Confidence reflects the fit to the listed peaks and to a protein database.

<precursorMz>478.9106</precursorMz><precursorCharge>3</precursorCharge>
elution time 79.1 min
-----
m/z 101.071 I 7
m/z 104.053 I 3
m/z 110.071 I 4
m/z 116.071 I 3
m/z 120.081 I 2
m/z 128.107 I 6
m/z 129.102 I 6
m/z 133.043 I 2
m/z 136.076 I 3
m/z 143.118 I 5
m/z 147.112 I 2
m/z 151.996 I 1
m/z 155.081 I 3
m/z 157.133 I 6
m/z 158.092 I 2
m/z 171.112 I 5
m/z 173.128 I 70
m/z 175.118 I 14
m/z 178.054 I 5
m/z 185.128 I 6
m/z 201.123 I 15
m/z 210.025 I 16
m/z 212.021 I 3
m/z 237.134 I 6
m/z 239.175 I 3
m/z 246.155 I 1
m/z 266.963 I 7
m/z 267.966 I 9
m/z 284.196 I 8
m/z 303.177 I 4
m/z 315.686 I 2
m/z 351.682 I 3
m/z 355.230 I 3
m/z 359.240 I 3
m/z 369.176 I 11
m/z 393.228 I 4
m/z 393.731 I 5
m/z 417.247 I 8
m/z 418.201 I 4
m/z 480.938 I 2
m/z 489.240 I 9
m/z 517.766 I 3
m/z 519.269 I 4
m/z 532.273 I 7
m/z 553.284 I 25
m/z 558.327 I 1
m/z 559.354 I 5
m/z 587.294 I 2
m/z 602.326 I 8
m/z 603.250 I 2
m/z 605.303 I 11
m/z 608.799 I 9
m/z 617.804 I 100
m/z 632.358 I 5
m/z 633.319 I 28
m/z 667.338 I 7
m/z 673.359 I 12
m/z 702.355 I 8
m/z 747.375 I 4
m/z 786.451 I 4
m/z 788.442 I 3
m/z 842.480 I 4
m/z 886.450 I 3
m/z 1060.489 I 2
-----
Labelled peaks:
m/z 104.05: Imm-M
m/z 133.04: Imm-C(cam)
m/z 157.13: int IA-CO
m/z 158.09: y1-NH3
m/z 173.13: a2
m/z 175.12: y1
m/z 185.13: int IA
m/z 201.12: b2
m/z 246.16: y2
m/z 359.24: y3
m/z 517.77: y8 2+
m/z 519.27: y4
m/z 553.28: y9 2+
m/z 608.80: y10-H2O 2+
m/z 617.80: y10 2+
m/z 632.36: y5
m/z 667.34: y11 2+
m/z 747.38: y6
m/z 886.45: y7-NH3
Possible sequences:
#1 TVEAMRDIC[Carbamidomethyl]IAR (confident)
PTMs: carbamidomethylation on C9
Molecular formula: C58H103N19O19S2
Intensity explained: 53%
Bond coverage: 10 of 11
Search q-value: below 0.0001
From protein: Fructose-bisphosphate aldolase (fba, Q9I5Y1)
Residues: 308-319
Organism: Pseudomonas aeruginosa
Measured neutral mass: 1433.710 Da
Order not shown by the fragments: M5-R6

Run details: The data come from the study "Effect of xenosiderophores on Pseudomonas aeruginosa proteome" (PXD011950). Organism(s): Pseudomonas aeruginosa PAO1. Experimental condition: strain: PAO1; material: cell lysate; medium: iron-starvation medium. Proteins were proteolysed with trypsin. Data acquired on Q Exactive.